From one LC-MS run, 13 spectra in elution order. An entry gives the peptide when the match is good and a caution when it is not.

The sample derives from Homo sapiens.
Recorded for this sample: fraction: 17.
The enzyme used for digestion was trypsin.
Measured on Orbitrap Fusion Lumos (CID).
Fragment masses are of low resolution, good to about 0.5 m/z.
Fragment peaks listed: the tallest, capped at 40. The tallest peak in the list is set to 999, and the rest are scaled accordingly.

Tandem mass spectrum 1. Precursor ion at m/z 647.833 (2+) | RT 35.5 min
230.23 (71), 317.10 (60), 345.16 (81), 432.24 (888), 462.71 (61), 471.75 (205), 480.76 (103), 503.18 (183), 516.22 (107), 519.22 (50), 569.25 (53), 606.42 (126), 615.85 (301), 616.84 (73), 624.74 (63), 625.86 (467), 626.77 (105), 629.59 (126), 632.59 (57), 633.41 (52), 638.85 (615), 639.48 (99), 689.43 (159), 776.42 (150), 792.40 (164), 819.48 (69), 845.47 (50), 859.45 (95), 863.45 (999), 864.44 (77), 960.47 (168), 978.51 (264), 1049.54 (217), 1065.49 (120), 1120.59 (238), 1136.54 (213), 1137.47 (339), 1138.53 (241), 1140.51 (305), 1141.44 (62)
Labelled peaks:
519.22 y5
606.42 y6 +S
792.40 y7 +W
863.45 y8 +A
432.24 b2 +(tmt)-SD
503.18 b3 +A
689.43 b4 +W
776.42 b5 +S
1049.54 b8 +TTA
1120.59 b9 +A
845.47 y8-H2O
480.76 y9-H2O^2
859.45 b6-H2O
960.47 b7-H2O or y9-H2O
978.51 y9 or b7
638.85 prec-H2O^2
864.44 y8 M+1
Peptide: (tmt)-SDAWSTTAAR - 99%

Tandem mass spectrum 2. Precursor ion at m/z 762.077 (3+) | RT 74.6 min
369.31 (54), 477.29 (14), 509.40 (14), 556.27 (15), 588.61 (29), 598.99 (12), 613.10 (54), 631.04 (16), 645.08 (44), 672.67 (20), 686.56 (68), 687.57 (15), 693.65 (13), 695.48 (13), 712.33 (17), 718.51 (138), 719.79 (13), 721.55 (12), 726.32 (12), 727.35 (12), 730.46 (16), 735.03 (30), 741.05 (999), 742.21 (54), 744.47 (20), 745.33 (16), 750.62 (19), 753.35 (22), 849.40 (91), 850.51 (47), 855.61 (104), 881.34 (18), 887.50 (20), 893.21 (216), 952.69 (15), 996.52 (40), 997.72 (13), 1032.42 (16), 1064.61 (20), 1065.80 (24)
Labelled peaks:
996.52 y9
588.61 b7^2
645.08 b8^2 +L
718.51 b9^2 +F
849.40 y8 or y16^2
Peptide: (tmt)-K(tmt)GPM(ox)ETGLFPGSNATFR - 90%

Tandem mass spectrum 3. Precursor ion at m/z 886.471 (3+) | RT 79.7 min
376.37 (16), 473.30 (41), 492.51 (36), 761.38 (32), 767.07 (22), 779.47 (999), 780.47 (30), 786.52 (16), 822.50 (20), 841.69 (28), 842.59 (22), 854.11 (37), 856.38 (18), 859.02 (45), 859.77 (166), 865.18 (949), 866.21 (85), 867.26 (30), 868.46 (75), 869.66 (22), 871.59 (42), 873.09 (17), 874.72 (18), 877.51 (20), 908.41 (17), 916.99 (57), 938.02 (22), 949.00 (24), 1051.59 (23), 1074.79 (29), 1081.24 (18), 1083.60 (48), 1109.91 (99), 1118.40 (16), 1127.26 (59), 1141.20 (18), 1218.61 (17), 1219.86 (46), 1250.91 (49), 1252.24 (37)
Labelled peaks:
761.38 y5
1083.60 y16^2
949.00 b13^2
859.02 y12-H2O^2
Peptide: (tmt)-FDNIGM(ox)NAMANK(tmt)DNASLK(tmt) - 40%; alternatively (tmt)-FDNIGMNAM(ox)ANK(tmt)DNASLK(tmt) - 20%
Positional isomers that this scan does not fully resolve.

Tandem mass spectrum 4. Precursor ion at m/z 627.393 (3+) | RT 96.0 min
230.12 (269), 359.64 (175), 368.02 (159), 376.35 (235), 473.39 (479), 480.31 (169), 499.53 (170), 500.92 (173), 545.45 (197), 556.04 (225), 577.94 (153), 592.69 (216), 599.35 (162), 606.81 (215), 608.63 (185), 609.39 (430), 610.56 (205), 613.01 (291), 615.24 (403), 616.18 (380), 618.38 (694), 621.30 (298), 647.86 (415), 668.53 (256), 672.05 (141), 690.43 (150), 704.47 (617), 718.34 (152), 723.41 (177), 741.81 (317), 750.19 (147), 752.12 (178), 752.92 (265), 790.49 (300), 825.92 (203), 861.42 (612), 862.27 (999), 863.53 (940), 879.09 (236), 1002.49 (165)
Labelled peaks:
376.35 y1 +K(tmt)
473.39 y2 +P
668.53 y8^2
545.45 b3 +(tmt)-AML
647.86 b8^2
704.47 b9^2 +I
752.92 b10^2 +P
790.49 b6 or y10^2
Peptide: (tmt)-AMLSTGFK(tmt)IPK(tmt) - 98%

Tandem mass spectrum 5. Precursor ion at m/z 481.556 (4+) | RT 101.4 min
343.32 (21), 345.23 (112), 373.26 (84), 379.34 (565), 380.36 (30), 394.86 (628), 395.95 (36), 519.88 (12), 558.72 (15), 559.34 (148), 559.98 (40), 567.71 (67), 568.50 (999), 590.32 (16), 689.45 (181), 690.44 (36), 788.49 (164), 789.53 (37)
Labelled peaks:
568.50 y6^2
379.34 y6^3
590.32 b3 +(tmt)-FVN
689.45 b4 +V
345.23 b4^2
788.49 b5 +V
394.86 b5^2
559.34 y6-H2O^2
690.44 b4 M+1
789.53 b5 M+1
Peptide: (tmt)-FVNVVPTFGK(tmt)K(tmt) - 99%

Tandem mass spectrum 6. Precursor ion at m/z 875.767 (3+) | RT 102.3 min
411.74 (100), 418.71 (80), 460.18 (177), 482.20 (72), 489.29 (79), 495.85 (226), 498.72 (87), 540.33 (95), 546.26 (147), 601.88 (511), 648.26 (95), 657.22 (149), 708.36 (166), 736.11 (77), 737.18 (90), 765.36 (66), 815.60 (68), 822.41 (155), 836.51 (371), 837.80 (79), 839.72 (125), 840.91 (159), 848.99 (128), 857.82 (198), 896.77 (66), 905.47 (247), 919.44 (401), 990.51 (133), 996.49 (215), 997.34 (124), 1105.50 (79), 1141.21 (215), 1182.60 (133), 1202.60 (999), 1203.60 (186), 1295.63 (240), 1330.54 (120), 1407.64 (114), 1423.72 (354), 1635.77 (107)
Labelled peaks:
482.20 y4
765.36 y7 +PGE
822.41 y8 +G
411.74 y8^2
919.44 y9 +P
460.18 y9^2
990.51 y10 +A
495.85 y10^2
1105.50 y11 +D
1202.60 y12 +P
601.88 y12^2
1330.54 y13 +Q
815.60 y15^2 +WL
540.33 b2 +(tmt)-YF
708.36 b4 +PA
836.51 b5 +Q
418.71 b5^2
996.49 b6 +C(cam)
498.72 b6^2
1182.60 b7 +W
1295.63 b8 +L
1423.72 b9 +Q
1635.77 b11 +PD
1141.21 b18^2
997.34 b6 M+1
1203.60 y12 M+1
Peptide: (tmt)-YFPAQC(cam)WLQPDAPGPGEHGLR - 99%

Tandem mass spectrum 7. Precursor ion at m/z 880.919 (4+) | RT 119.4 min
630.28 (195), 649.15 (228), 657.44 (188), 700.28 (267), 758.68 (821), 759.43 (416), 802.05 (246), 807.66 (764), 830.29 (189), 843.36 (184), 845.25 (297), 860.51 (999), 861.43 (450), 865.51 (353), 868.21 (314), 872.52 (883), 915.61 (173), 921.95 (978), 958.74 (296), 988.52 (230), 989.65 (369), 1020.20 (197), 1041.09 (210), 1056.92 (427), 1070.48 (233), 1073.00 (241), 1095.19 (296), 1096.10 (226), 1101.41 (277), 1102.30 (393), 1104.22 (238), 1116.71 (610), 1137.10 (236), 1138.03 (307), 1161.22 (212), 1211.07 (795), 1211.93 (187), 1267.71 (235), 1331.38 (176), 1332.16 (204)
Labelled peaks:
630.28 y5
759.43 y6 +E
860.51 y7 +T
988.52 y8 +Q
989.65 y16^2
1104.22 y18^2 +ND
700.28 b4
1137.10 b18^2
1331.38 b21^2 +M(ox)LQ
843.36 y7-NH3
1095.19 y18-H2O^2
1101.41 y9 or b17^2
861.43 y7 M+1
Peptide: (tmt)-IIDEEGVESINDMFHENAM(ox)LQTENNNLR - 55%; alternatively (tmt)-IIDEEGVESINDM(ox)FHENAMLQTENNNLR - 30%
Positional isomers that this scan does not fully resolve.

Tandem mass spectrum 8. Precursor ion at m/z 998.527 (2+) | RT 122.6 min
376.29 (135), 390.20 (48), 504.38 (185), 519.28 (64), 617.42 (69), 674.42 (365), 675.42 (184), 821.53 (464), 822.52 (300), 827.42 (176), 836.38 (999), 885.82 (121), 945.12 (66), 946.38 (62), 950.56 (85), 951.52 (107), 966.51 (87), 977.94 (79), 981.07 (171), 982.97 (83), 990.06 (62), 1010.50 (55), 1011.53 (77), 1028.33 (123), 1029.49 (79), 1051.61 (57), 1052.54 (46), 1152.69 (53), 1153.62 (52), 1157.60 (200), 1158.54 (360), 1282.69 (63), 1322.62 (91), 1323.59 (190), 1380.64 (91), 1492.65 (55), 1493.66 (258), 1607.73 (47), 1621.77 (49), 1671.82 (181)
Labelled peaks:
376.29 y1 +K(tmt)
504.38 y2 +Q
617.42 y3 +L
674.42 y4 +G
821.53 y5 +F
950.56 y6 +E
1051.61 y7 +T
1152.69 y8 +T
836.38 y12^2
885.82 y13^2 +V
1322.62 b11
1492.65 b13 +GL
1157.60 b10-H2O
1158.54 b10-NH3
675.42 y4 M+1
822.52 y5 M+1
1052.54 y7 M+1
Peptide: (ac)-ALVPYEETTEFGLQK(tmt) - 99%

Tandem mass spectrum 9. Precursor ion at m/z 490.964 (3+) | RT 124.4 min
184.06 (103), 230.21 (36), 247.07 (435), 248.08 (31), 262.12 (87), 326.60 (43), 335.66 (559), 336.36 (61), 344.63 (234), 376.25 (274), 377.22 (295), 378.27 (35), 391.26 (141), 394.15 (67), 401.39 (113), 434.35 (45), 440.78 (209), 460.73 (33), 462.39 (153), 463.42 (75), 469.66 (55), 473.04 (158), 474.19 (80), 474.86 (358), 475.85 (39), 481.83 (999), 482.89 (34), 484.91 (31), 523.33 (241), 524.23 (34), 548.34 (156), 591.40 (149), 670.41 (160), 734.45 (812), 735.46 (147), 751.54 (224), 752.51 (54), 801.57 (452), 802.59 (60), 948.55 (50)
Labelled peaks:
376.25 y1 +K(tmt)
523.33 y2 +M(ox)
262.12 y2^2
670.41 y3 +F
440.78 y5^2 +PL
591.40 b3 +(tmt)-TIF
344.63 b4^2 +P
801.57 b5 +L
401.39 b5^2
948.55 b6 +F
474.86 b6^2
548.34 b7^2 +M(ox)
335.66 b4-H2O^2 or y3^2
524.23 y2 M+1
802.59 b5 M+1
Peptide: (tmt)-TIFPLFM(ox)K(tmt) - 99%

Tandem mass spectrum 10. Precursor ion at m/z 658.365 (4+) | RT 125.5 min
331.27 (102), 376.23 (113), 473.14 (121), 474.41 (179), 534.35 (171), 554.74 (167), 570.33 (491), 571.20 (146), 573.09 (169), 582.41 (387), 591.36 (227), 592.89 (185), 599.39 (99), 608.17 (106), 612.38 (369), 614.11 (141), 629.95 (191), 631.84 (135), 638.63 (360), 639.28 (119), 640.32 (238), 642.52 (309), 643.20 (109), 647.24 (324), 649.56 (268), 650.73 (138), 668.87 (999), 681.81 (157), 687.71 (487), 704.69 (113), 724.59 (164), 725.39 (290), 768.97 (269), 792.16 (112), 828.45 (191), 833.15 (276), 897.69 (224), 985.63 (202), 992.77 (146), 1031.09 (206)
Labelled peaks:
331.27 y3^2 +EK(tmt)R
554.74 y7^2
612.38 y8^2 +D
668.87 y9^2 +L
725.39 y10^2 +L
768.97 y11^2 +S
833.15 y12^2 +Q
897.69 y13^2 +E
1031.09 y16^2 +PGL
687.71 y16^3
570.33 b3 +(tmt)-QVI
724.59 b5 +PG
591.36 b9^2
704.69 b11^2 +LL
985.63 b16^2
582.41 b9-H2O^2
571.20 b3 M+1
Peptide: (tmt)-QVIPGLEQSLLDMC(cam)VGEK(tmt)R - 99%

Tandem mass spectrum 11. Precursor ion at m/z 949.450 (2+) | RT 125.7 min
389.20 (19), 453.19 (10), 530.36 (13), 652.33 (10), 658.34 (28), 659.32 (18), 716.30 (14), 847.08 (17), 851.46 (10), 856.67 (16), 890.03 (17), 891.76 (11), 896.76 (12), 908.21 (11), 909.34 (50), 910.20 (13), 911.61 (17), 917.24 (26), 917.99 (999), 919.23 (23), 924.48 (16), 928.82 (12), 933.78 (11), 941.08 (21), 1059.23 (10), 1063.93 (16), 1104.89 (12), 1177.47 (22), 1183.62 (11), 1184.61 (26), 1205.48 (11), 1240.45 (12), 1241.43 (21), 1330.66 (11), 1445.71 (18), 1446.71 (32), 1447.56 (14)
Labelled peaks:
658.34 b3 +(tmt)-WNQ
Peptide: (tmt)-WNQPWLEFDM(ox)MR - 45%; alternatively (tmt)-WNQPWLEFDMM(ox)R - 40%
Positional isomers that this scan does not fully resolve.

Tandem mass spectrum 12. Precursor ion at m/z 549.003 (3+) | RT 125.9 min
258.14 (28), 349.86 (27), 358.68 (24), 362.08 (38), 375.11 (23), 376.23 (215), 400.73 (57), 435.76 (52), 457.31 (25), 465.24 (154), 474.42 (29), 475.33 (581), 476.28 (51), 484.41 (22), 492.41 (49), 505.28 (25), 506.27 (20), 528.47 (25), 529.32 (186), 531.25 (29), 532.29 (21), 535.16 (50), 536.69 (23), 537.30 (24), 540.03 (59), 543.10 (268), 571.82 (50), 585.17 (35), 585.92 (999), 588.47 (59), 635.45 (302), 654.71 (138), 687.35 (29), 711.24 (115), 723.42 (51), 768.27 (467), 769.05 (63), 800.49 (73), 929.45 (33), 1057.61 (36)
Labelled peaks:
376.23 y1 +K(tmt)
475.33 y2 +V
588.47 y3 +I
687.35 b5
800.49 b6 +L
400.73 b6^2
929.45 b7 +E
465.24 b7^2
1057.61 b8 +Q
529.32 b8^2
585.92 b9^2 +I
635.45 b10^2 +V
457.31 y2-H2O
543.10 prec-H2O^3
476.28 y2 M+1
Peptide: (tmt)-SAADLLEQIVK(tmt) - 99%

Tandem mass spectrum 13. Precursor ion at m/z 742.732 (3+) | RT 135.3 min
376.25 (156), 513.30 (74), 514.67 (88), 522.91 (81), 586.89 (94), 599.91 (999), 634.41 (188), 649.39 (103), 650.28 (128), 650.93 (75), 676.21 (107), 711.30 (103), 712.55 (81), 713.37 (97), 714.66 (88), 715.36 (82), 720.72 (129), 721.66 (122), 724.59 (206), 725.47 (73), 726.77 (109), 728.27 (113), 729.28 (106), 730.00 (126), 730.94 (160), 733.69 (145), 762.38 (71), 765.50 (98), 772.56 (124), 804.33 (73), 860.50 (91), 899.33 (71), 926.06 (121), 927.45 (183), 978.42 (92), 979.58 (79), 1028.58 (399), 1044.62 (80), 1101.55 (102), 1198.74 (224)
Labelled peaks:
634.41 y5
860.50 y7 +LL
1044.62 y9 +PS
522.91 y9^2
1101.55 y10 +G
1198.74 y11 +P
599.91 y11^2
650.28 y12^2 +T
927.45 b6
1028.58 b7 +T
Peptide: (tmt)-LDDPAWTPGPSLLSLQMR - 90%